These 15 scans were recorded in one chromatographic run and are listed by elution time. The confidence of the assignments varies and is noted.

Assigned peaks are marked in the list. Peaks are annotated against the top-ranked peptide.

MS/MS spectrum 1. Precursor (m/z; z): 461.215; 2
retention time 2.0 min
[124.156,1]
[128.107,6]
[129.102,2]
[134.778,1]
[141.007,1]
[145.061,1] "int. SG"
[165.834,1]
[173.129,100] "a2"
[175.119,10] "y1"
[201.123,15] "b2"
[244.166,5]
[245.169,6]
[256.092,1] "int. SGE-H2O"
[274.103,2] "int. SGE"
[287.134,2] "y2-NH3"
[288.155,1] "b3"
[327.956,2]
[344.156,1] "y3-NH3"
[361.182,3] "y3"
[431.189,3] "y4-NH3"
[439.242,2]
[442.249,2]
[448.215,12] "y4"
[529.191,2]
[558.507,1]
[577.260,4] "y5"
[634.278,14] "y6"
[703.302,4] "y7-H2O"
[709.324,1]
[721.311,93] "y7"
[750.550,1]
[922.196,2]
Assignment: SISGESGER
Probability correct: 90%
Modifications: none; Bond coverage: 6 of 8; Residues whose order the peaks leave open: S1-I2, G7-E8

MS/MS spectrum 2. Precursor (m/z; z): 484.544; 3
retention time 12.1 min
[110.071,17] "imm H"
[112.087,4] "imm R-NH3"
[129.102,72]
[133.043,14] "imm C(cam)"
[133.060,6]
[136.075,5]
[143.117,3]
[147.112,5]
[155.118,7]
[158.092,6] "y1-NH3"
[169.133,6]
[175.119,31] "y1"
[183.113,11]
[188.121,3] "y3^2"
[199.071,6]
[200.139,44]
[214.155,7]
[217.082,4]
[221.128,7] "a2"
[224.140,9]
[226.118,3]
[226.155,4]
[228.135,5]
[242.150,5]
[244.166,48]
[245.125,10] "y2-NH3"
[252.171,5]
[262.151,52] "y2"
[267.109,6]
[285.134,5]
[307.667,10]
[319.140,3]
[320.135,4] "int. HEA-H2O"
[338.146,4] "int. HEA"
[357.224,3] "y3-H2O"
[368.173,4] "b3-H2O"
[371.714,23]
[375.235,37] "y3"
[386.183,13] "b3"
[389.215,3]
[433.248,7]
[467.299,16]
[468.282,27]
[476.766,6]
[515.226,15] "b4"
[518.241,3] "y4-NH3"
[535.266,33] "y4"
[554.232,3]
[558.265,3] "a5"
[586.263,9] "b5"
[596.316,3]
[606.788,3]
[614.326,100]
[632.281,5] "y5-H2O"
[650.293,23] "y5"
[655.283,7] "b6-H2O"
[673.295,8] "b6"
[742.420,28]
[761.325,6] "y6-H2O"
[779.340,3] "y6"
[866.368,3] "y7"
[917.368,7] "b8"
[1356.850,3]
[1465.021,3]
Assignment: TFHEASEDC[Carbamidomethyl]ISR
Probability correct: 99%
Modifications: carbamidomethylation on C9; Bond coverage: 9 of 11; Protein: Tetranectin (CLEC3B, P05452); Residues whose order the peaks leave open: T1-H3

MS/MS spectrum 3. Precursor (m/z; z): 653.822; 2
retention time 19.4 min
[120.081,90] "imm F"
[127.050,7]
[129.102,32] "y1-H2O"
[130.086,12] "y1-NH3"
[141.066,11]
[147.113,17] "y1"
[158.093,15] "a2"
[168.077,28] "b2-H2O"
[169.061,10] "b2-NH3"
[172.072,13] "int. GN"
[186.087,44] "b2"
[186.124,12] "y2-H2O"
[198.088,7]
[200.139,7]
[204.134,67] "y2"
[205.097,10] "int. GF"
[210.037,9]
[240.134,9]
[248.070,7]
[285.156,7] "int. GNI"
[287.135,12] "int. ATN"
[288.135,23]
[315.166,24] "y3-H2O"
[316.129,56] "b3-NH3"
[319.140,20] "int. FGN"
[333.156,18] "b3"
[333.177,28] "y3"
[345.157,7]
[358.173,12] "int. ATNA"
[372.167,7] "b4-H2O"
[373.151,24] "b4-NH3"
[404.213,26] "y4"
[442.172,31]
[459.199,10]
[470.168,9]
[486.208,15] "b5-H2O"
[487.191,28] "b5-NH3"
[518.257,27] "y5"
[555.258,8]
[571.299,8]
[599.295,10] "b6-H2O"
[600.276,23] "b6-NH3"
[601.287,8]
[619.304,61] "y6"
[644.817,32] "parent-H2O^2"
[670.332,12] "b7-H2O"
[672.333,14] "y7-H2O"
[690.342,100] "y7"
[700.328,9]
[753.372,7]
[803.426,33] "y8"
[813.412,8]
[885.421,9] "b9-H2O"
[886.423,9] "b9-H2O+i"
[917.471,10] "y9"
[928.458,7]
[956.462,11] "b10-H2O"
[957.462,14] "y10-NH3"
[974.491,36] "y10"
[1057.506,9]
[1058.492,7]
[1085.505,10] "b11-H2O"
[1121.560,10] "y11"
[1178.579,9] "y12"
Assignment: QGFGNIATNAEGK
Probability correct: 99%
Modifications: none; Bond coverage: 12 of 12; Residues whose order the peaks leave open: none

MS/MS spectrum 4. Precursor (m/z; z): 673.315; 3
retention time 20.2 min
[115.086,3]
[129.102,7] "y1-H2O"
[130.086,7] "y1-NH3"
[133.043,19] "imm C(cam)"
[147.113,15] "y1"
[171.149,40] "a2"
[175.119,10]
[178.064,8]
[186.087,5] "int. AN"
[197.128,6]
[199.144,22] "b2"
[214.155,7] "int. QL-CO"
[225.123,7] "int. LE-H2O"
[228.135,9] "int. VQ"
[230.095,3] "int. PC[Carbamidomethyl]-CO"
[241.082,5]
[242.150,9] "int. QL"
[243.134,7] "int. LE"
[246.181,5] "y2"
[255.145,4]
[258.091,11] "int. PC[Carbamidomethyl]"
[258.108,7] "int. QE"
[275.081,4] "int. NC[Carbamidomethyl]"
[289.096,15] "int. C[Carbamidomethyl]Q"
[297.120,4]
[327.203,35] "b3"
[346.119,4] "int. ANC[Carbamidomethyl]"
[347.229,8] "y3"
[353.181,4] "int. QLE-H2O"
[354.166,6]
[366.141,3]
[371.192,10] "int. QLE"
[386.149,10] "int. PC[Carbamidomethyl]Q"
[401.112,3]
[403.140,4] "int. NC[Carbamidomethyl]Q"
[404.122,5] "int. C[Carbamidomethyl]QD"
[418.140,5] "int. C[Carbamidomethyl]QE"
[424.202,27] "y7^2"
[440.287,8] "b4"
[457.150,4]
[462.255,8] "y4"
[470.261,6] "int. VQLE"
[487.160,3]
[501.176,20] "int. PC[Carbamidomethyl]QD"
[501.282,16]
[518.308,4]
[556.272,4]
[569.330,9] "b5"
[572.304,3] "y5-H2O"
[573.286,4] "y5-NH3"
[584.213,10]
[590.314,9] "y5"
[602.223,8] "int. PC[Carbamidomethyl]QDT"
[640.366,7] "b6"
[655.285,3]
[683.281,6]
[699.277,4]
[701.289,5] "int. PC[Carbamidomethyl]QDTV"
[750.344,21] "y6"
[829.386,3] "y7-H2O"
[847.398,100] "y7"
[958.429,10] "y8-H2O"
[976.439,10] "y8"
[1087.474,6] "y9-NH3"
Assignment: VVQLEANC[Carbamidomethyl]QEPC[Carbamidomethyl]QDTVK
Probability correct: 99%
Modifications: carbamidomethylation on C8 and carbamidomethylation on C12; Bond coverage: 13 of 16; Residues whose order the peaks leave open: N7-Q9

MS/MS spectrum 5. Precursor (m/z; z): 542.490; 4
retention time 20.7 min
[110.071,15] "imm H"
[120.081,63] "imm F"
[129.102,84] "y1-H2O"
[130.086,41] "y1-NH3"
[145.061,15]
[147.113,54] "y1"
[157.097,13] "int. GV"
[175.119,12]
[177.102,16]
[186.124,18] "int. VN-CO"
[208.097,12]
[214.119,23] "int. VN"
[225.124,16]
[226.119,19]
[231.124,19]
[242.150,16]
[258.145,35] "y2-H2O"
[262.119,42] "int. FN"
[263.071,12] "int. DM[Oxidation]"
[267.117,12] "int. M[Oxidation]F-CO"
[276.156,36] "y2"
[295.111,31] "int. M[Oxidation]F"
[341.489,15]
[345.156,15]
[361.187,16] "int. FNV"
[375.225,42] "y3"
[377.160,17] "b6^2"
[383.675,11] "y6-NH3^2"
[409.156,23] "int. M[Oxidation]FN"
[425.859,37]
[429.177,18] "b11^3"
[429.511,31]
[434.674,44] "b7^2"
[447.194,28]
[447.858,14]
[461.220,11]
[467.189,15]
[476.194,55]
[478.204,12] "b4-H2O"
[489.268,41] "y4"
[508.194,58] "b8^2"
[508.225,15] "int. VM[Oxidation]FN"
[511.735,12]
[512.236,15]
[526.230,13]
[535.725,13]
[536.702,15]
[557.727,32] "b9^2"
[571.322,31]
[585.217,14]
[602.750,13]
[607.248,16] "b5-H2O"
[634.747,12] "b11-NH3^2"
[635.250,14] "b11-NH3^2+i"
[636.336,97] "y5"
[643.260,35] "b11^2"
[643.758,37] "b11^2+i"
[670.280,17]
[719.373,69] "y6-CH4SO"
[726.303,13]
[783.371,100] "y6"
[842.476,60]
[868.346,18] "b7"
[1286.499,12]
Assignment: DDKHEQDM[Oxidation]VNGVM[Oxidation]FNVEK
Probability correct: 99%
Modifications: oxidation on M8 and oxidation on M13; Bond coverage: 11 of 17; Residues whose order the peaks leave open: D1-Q6, N10-G11

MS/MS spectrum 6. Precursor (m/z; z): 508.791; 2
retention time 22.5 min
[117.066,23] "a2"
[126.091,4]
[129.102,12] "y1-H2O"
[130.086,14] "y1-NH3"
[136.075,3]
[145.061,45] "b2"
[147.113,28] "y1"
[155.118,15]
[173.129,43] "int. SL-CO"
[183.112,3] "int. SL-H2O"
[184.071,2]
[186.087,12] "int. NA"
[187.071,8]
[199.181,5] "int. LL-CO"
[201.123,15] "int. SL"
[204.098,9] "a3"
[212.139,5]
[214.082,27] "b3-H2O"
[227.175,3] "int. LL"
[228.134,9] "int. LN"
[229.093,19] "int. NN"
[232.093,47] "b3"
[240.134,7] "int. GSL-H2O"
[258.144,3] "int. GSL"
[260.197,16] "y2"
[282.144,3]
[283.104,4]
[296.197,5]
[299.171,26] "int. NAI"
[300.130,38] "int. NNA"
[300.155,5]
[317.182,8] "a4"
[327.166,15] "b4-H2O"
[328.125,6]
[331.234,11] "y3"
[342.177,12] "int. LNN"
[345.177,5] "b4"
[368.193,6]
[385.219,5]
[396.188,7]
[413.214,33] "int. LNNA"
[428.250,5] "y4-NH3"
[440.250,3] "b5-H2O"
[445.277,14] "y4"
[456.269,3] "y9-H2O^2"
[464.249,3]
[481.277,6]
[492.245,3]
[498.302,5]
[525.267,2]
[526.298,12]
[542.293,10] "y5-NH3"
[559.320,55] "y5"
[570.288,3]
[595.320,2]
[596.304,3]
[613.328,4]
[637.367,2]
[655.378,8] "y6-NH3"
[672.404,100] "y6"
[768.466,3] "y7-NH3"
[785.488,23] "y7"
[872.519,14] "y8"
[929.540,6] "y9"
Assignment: SGSLLNNAIK
Probability correct: 99%
Modifications: none; Bond coverage: 9 of 9; Residues whose order the peaks leave open: none

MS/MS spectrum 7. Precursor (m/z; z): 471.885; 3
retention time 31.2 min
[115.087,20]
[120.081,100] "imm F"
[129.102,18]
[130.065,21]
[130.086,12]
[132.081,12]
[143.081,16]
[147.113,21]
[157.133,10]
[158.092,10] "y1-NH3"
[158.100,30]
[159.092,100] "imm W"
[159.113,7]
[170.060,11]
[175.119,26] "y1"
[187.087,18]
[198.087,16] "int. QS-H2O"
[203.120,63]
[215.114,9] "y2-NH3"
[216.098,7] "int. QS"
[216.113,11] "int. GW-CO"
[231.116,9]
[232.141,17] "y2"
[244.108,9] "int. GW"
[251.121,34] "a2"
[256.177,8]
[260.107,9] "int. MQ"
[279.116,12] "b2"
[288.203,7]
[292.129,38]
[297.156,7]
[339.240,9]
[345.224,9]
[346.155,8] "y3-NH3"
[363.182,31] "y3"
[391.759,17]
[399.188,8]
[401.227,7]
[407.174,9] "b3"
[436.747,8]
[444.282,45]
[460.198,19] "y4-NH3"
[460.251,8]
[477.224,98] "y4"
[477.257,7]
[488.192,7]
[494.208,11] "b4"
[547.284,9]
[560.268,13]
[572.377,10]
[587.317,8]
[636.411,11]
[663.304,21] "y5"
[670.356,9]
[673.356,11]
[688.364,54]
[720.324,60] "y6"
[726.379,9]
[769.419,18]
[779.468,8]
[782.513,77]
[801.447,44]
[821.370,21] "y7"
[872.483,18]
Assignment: FMQSVTGWNMGR
Probability correct: 99%
Modifications: none; Bond coverage: 10 of 11; Residues whose order the peaks leave open: F1-M2

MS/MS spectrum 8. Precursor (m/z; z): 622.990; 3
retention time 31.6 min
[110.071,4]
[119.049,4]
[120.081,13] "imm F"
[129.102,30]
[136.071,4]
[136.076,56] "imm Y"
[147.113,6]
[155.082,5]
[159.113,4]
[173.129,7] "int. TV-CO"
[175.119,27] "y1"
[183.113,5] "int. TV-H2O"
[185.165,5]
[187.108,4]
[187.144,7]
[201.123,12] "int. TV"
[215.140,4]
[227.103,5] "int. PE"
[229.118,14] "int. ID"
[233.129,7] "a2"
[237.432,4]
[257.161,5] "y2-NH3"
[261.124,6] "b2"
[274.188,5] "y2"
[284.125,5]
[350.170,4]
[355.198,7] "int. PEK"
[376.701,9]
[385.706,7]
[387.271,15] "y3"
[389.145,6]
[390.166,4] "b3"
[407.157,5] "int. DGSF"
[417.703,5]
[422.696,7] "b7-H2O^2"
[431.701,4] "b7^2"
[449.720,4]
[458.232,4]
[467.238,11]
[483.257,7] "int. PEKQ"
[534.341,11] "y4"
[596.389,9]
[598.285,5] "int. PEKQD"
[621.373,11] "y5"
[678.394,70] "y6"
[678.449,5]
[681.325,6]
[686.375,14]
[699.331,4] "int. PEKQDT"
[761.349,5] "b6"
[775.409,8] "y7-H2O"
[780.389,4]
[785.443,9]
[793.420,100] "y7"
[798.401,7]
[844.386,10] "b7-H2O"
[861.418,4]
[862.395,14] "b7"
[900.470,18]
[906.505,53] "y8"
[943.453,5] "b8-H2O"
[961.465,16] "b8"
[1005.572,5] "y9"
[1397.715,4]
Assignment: YPEKQDTVIDGSFIVR
Probability correct: 50%
Alternatives: YPEKQDTVLDGSFIVR - 50%

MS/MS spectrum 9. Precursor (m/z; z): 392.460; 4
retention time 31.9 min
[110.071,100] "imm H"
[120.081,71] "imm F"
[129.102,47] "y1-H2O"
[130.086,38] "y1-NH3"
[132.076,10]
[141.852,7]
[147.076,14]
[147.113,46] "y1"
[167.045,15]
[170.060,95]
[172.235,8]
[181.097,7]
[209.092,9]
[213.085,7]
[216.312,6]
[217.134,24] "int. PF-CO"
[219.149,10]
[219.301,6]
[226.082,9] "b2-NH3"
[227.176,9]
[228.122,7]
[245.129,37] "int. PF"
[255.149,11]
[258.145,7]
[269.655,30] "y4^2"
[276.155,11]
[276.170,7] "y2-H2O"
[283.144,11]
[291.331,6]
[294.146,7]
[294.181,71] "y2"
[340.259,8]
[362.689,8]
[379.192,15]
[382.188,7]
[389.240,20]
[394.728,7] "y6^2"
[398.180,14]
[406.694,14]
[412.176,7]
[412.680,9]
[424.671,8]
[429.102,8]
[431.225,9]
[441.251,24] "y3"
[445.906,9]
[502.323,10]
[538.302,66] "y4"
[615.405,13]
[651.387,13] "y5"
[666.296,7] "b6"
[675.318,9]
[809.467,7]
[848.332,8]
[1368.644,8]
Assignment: NQNAHTIHLPFFK
Probability correct: 99%
Modifications: none; Bond coverage: 7 of 12; Residues whose order the peaks leave open: N1-T6

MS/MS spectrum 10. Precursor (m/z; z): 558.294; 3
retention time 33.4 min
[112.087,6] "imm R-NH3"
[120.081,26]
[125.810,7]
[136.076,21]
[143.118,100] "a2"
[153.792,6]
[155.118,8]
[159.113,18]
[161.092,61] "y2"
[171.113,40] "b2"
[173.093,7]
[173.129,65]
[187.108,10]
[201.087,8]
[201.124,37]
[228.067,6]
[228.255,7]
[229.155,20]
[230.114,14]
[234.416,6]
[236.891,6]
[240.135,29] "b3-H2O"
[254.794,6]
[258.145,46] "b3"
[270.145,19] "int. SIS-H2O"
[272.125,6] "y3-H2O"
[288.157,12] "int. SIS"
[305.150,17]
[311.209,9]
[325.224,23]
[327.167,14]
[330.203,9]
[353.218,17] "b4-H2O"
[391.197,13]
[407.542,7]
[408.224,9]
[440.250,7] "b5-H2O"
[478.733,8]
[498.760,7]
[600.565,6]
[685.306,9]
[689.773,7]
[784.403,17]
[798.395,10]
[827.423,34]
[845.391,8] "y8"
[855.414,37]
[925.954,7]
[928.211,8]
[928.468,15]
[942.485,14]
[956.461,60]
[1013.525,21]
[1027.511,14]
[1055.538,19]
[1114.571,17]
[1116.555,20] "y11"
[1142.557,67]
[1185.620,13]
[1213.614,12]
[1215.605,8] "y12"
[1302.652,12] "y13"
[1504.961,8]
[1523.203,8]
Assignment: GLSISVTGIRPC[Carbamidomethyl]AAEAA
Probability correct: 90%
Modifications: carbamidomethylation on C12; Bond coverage: 7 of 16; Residues whose order the peaks leave open: G1-L2, T7-I9, R10-E15

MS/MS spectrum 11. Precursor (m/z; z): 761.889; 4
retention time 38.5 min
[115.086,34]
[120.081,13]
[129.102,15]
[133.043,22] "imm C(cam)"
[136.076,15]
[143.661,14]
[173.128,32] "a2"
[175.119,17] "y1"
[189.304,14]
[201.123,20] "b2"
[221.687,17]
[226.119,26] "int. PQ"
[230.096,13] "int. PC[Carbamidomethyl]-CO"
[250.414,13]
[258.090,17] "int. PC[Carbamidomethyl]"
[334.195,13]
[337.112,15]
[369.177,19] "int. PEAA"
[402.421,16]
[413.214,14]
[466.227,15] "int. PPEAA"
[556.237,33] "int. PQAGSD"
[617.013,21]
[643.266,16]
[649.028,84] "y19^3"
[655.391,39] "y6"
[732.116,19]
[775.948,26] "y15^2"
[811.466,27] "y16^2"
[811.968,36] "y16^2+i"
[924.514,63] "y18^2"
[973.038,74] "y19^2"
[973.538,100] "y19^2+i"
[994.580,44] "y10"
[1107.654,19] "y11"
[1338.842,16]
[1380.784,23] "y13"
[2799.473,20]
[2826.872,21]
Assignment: SLSPQAGSDPC[Carbamidomethyl]PPEAAVC[Carbamidomethyl]LLGGPKPVNLGR
Probability correct: 90%
Modifications: carbamidomethylation on C11 and carbamidomethylation on C18; Bond coverage: 10 of 29; Residues whose order the peaks leave open: S1-L2, S3-C11, P13-E14, A16-V17, C18-L19, G21-K24, P25-G29

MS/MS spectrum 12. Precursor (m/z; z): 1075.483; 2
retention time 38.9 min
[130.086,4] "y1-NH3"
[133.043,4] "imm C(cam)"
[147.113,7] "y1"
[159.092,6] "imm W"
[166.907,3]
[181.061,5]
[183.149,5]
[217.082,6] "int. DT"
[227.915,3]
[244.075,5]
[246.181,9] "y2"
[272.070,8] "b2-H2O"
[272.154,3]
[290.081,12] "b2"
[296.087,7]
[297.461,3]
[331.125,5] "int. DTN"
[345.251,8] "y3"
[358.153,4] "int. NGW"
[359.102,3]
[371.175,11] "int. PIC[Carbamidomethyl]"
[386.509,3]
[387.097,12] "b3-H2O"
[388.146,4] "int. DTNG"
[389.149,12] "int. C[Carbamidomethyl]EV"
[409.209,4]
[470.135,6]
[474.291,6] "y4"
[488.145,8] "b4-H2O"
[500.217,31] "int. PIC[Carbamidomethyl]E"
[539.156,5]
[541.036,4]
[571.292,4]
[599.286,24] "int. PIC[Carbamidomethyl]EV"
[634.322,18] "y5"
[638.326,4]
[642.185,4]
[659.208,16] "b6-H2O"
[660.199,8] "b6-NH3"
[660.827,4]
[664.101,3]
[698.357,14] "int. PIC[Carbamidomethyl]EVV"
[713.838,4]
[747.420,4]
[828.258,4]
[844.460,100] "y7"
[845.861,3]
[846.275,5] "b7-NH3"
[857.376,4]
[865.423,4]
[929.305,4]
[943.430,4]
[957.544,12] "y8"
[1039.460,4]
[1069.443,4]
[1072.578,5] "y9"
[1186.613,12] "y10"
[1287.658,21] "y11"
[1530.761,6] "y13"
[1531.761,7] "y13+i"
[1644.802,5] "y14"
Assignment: EC[Carbamidomethyl]DTNGWTNDIPIC[Carbamidomethyl]EVVK
Probability correct: 99%
Modifications: carbamidomethylation on C2 and carbamidomethylation on C14; Bond coverage: 13 of 17; Residues whose order the peaks leave open: E1-C2, D3-T4, G6-W7, P12-I13

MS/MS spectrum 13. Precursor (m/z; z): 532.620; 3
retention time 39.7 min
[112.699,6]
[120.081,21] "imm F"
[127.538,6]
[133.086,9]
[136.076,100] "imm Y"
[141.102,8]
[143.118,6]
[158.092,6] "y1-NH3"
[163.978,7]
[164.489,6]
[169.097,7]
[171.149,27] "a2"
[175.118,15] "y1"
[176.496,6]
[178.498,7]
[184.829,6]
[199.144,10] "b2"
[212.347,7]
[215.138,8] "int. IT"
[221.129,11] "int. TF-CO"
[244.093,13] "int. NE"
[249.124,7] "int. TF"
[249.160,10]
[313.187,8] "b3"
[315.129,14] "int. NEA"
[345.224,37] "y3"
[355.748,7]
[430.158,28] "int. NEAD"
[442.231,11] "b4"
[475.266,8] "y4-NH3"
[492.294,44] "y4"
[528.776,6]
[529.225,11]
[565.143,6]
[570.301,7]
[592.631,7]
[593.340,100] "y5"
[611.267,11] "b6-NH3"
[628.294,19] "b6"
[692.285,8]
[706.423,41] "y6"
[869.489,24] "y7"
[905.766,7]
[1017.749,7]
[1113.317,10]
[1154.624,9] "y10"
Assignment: VVNEADVYITFGIR
Probability correct: 99%
Modifications: none; Bond coverage: 10 of 13; Residues whose order the peaks leave open: A5-D6, G12-I13

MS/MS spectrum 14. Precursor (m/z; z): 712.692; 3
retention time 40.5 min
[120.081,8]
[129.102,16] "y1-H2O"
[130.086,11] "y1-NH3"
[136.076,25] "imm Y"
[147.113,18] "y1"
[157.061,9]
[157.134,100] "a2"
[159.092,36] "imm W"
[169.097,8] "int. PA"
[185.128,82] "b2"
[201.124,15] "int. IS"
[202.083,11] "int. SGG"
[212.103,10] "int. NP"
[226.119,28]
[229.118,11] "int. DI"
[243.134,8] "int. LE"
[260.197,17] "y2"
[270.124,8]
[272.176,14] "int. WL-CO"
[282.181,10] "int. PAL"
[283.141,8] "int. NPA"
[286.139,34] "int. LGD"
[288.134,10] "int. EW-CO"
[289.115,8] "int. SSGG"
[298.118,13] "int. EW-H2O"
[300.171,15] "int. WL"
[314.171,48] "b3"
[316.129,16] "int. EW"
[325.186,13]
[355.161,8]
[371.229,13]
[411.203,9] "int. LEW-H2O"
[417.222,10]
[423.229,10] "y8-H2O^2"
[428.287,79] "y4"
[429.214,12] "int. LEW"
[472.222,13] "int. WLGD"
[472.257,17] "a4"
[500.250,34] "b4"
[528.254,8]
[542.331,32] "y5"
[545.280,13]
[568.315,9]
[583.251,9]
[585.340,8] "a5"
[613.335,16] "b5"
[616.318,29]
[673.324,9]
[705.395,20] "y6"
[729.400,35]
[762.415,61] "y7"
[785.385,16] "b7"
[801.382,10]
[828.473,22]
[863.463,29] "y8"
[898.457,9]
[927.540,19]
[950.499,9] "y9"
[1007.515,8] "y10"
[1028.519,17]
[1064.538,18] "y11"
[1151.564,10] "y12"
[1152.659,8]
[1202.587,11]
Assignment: ALEWLGDISSGGSTGYNPALK
Probability correct: 99%
Modifications: none; Bond coverage: 16 of 20; Residues whose order the peaks leave open: A1-L2, G6-D7, I8-S9, P18-A19
Apparently also in the isolation window: LQAEMEVLAPQVVLAQGGGAR (3+), giving y5 417.22, y6 545.28, y7 616.32, y8 729.40, b7 801.38, y9 828.47, y10 927.54

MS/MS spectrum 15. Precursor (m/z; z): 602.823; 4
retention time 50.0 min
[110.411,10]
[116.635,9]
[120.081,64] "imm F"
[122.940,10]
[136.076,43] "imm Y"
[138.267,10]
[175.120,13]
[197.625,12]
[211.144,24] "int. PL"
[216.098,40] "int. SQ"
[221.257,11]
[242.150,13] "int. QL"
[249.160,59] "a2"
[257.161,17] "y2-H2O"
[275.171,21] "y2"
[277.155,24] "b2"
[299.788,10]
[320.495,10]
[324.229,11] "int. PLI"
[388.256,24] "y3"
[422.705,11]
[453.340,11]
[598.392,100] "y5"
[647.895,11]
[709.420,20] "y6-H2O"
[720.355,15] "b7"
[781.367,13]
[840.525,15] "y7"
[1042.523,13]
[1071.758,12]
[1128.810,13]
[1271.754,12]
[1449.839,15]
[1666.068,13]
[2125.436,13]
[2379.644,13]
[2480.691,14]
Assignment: YIVGATDFASQLSSQIEPLIQK
Probability correct: 90%
Modifications: none; Bond coverage: 6 of 21; Residues whose order the peaks leave open: Y1-I2, V3-D7, F8-Q15, I16-E17, P18-L19, Q21-K22

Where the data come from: Proteins were proteolysed with trypsin. Acquisition was done on Q Exactive.